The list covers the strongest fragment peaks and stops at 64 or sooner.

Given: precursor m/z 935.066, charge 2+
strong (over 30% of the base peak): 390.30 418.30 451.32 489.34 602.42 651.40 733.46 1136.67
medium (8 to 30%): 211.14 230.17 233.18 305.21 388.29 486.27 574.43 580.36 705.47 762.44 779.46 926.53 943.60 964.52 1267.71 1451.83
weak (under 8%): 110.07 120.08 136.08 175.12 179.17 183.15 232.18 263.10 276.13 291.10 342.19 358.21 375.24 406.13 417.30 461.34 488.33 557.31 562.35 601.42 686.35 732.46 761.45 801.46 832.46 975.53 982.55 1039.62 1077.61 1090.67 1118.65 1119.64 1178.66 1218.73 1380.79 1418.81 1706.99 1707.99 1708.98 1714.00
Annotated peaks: y1 (451.32); y2 (580.36); y3 (651.40); y4 (779.46); y5 (926.53); y6 (1039.62); y7 (1136.67); y8 (1267.71); y9 (1380.79); y10 (1451.83); b1 (418.30); b2 (489.34); b3 (602.42); b4 (733.46); b6 (943.60); b7 (1090.67); b8 (1218.73); b10 (1418.81); y2-18 (562.35); y4-18 (761.45); y4-17 (762.44); y7-18 (1118.65); y7-17 (1119.64); a1 (390.30); a2 (461.34); a3 (574.43); a4 (705.47); internal PL-28 (183.15); internal PL (211.14); internal FQ (276.13); internal LMP (342.19); internal PLF (358.21); internal PLFQ (486.27); internal PLFQA (557.31); internal PLFQAE (686.35); imm(F) (120.08); intact tag (305.21)
Putative peptide: [+304.2071]-IALMPLFQAEK[+304.2071] 0.99
Modified residues: a TMTpro tag on the N-terminus and a TMTpro tag on K11; Chemical formula: C75[13C]14H147N15[15N]4O21S; Theoretical neutral mass: 1868.1091 Da; Cleavages seen: 10 of 10; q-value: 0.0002; Protein match: NADH dehydrogenase [ubiquinone] 1 alpha subcomplex subunit 13 (Ndufa13, Q9ERS2); Species: Mus musculus

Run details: The sample comes from Mus musculus. Sample details: run type: fraction series; material: liver; fraction: 22. The proteins had been digested by trypsin. The peptide ions were fragmented by HCD; the mass spectrometer was Orbitrap Exploris 480.